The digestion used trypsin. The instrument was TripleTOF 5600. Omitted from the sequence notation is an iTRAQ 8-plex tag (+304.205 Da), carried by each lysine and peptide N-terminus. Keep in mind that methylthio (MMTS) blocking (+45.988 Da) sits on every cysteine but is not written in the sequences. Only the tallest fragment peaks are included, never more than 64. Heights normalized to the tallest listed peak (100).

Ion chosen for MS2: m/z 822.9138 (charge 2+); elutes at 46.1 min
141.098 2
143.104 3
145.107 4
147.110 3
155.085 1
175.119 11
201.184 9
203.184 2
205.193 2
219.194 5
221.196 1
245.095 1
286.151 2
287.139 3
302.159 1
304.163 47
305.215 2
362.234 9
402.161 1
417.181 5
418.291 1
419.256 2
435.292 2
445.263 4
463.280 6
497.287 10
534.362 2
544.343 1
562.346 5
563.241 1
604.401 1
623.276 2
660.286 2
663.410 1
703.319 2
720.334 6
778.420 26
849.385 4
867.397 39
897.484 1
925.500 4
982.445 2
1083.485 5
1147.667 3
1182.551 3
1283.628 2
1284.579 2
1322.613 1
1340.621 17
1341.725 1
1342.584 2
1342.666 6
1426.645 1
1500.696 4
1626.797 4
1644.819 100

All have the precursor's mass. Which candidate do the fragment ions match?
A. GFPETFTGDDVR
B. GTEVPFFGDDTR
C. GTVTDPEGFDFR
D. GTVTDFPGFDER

GTVTDFPGFDER, labeled D.

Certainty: secure, 99%
Ion assignments: 175.12 = y1 | 304.16 = y2 | 623.28 = y5 | 720.33 = y6 | 867.40 = y7 | 982.45 = y8 | 1083.49 = y9 | 1182.55 = y10 | 362.23 = b1 | 463.28 = b2 | 562.35 = b3 | 663.41 = b4 | 778.42 = b5 | 925.50 = b6 | 286.15 = y2-18 | 287.14 = y2-17 | 402.16 = y3-17 | 849.39 = y7-18 | 445.26 = b2-18 | 544.34 = b3-18 | 435.29 = a2 | 534.36 = a3 | 1644.82 = precursor | 417.18 = int(DFPG) | 305.22 = cleaved tag